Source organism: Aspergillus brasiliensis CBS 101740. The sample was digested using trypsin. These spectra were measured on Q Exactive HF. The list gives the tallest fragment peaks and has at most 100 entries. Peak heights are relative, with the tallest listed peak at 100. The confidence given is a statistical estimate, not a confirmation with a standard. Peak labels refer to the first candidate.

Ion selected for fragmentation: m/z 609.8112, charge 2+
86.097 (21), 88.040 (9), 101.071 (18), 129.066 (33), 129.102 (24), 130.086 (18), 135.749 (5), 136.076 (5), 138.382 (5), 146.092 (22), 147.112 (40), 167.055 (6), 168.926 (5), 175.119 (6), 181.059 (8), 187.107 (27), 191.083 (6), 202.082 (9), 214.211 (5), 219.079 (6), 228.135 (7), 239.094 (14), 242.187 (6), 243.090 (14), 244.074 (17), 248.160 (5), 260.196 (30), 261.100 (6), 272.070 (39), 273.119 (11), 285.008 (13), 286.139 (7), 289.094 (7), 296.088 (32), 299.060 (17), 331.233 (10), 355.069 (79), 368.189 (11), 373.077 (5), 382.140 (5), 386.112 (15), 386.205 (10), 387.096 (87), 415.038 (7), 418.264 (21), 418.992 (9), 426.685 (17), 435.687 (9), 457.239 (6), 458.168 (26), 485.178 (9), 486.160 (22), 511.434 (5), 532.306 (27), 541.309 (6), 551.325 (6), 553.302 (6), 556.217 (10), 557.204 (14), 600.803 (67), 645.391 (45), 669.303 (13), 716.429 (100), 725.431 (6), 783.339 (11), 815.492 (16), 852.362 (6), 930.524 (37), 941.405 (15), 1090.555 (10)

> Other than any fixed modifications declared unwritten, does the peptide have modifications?
Yes. Modification list: carbamidomethylation on C2.

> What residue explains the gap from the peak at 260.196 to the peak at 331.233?
The distance between the peaks is 71.037, which fits the residue mass of alanine (A), 71.037.

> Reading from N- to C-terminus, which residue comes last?
K (lysine).

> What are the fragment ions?
- 147.112: y1 +K
- 260.196: y2 +L
- 331.233: y3 +A
- 418.264: y4 +S
- 532.306: y5 +N
- 645.391: y6 +L
- 716.429: y7 +A
- 815.492: y8 +V
- 930.524: y9 +D
- 1090.555: y10 +C(cam)
- 289.094: b2 +QC(cam)
- 129.102: y1-H2O
- 130.086: y1-NH3
- 242.187: y2-H2O
- 272.070: b2-NH3
- 386.112: b3-H2O
- 387.096: b3-NH3
- 485.178: b4-H2O
- 486.160: b4-NH3
- 556.217: b5-H2O
- 557.204: b5-NH3
- 669.303: b6-H2O
- 783.339: b7-H2O
- 941.405: b9-H2O
- 101.071: a1
- 261.100: a2
- 600.803: precursor-H2O²⁺
- 202.082: internal NS
- 228.135: internal LN
- 273.119: internal NSA
- 286.139: internal DVA
- 386.205: internal ALNS
- 86.097: L/I immonium
- 88.040: D immonium

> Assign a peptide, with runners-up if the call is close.
QC(cam)DVALNSALK (prob. 99%)

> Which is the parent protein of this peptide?
Uncharacterized protein (ASPBRDRAFT_119451, A0A1L9USW0), residues 42 to 52.

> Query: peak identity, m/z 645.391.
The peak at m/z 645.391 belongs to y6, i.e. the last 6 residues (LNSALK), charge 1+.

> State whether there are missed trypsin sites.
None present.